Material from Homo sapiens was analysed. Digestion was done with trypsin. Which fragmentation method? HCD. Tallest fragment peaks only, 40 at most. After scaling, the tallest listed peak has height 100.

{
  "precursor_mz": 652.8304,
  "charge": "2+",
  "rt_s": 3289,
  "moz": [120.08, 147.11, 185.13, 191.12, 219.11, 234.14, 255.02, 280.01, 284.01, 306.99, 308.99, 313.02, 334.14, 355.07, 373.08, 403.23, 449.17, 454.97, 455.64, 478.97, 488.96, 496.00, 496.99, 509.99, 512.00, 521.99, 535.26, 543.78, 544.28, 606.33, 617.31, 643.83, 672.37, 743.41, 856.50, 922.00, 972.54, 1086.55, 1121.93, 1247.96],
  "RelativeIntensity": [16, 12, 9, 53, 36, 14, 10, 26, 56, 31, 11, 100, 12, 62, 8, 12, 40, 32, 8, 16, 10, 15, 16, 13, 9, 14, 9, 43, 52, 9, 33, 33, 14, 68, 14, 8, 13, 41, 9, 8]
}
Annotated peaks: y(1) +K = 147.11; y(2) +S = 234.14; y(4) +YF = 544.28; y(5) +K = 672.37; y(6) +A = 743.41; y(7) +I = 856.50; y(9) +DD = 1086.55; y(9) 2+ = 543.78; y(10) 2+ +F = 617.31; b(2) +AF = 219.11; b(3) +D = 334.14; b(4) +D = 449.17; a(2) = 191.12; precursor-H2O 2+ = 643.83; int IA = 185.13; Imm-F = 120.08
Call: AFDDIAKYFSK [near certain]
Precursor mass error: +1.1 ppm
Measured neutral mass: 1303.646 Da
Residues the ladder does not order: Y8-F9